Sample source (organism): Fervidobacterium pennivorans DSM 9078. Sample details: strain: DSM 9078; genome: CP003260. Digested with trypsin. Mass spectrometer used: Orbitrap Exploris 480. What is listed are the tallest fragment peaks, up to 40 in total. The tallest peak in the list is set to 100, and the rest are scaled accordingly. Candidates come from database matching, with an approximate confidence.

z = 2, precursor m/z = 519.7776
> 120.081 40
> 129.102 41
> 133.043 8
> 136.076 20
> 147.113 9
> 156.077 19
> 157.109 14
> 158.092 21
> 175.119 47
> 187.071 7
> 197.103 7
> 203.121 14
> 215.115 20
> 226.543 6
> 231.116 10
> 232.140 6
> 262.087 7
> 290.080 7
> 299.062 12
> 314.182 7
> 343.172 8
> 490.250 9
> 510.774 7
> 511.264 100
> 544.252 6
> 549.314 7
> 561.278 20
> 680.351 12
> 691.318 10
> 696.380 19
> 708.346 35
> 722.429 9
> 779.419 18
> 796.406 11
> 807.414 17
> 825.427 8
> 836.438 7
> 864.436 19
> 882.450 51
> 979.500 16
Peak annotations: {"y1+ +R": 175.119, "y2+ +G": 232.140, "y5+ +AFV": 549.314, "y6+ +F": 696.380, "y7+ +E": 825.427, "y8+ +G": 882.450, "b3+ +RGE": 343.172, "b5+ +FA": 561.278, "b6+ +F": 708.346, "b7+ +V": 807.414, "b8+ +G": 864.436, "y1-H2O+": 157.109, "y1-NH3+": 158.092, "y2-NH3+": 215.115, "y3-NH3+": 314.182, "b2-NH3+": 197.103, "b5-NH3+": 544.252, "b6-NH3+": 691.318, "a6+": 680.351, "a7+": 779.419, "a8+": 836.438, "prec-H2O++": 510.774, "prec-NH3++": 511.264, "int(GE)": 187.071, "F immonium": 120.081}
Proposed peptide: RGEFAFVGR
Conf.: 99%
PTMs: none | Theoretical neutral mass: 1037.5407 Da | Protein match: Probable GTP-binding protein EngB (engB, H9UA13) | Taxon: Fervidobacterium pennivorans | Peptide ends: one end was not made by the enzyme | Residues the ladder does not order: none